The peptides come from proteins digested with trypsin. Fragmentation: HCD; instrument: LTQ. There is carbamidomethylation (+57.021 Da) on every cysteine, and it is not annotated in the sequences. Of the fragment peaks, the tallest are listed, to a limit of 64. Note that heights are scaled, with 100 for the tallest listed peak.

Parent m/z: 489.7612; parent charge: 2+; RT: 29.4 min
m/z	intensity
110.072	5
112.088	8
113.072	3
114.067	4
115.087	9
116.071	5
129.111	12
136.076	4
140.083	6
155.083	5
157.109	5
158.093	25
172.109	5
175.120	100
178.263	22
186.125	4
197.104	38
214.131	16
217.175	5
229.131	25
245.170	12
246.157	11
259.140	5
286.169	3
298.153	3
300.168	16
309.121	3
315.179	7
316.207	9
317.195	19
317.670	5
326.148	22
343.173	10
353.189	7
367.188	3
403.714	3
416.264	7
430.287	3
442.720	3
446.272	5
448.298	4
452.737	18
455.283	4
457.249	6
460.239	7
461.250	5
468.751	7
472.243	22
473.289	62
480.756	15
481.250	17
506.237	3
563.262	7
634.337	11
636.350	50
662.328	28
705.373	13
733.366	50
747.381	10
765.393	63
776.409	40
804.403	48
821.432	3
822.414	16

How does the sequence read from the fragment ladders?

The precursor has m/z 489.7612 and charge 2+, which gives a neutral mass of 977.508 Da.

y ions read from the C-terminal end; the starting point is water plus a proton (19.018):
y1 175.120: +156.102 = R
y2 246.157: +71.037 = A
y3 317.195: +71.038 = A
y4 416.264: +99.069 = V
y5 473.289: +57.025 = G
y6 636.350: +163.061 = Y
y7 765.393: +129.043 = E
MH+ - last y ion: 213.12 = a mass that would fit G + R, or N + V

b series, N-terminal residue first, counted from a proton (1.007):
b2 214.131: +213.124 = a mass that would fit G + R, or N + V
b3 343.173: +129.042 = E
b4 506.237: +163.064 = Y
b5 563.262: +57.025 = G
b6 662.328: +99.066 = V
b7 733.366: +71.038 = A
b8 804.403: +71.037 = A
The gap from the last b ion to the whole peptide (MH+, less water) is 156.10, which corresponds to R

Reading, N- to C-terminus: [gap 213.124]EYGVAAR (unresolved stretches are given as masses).

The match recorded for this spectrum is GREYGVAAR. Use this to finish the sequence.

213.124: GR, 213.123 by calculation
The whole peptide comes to 977.504 Da, against 977.508 measured.

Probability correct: 99%
Fragment ions:
- immonium R-NH3, 112.09
- immonium Y, 136.08
- y1-H2O, 157.11
- y1-NH3, 158.09
- y1, 175.12
- b2-NH3, 197.10
- b2, 214.13
- y2-NH3, 229.13
- y2, 246.16
- y3-NH3, 300.17
- a3, 315.18
- y3, 317.20
- b3-NH3, 326.15
- b3, 343.17
- b7 2+, 367.19
- y4, 416.26
- y8-NH3 2+, 452.74
- y8 2+, 461.25
- y5, 473.29
- p-H2O 2+, 480.76
- p-NH3 2+, 481.25
- b4, 506.24
- b5, 563.26
- a6, 634.34
- y6, 636.35
- b6, 662.33
- a7, 705.37
- b7, 733.37
- y7-H2O, 747.38
- y7, 765.39
- a8, 776.41
- b8, 804.40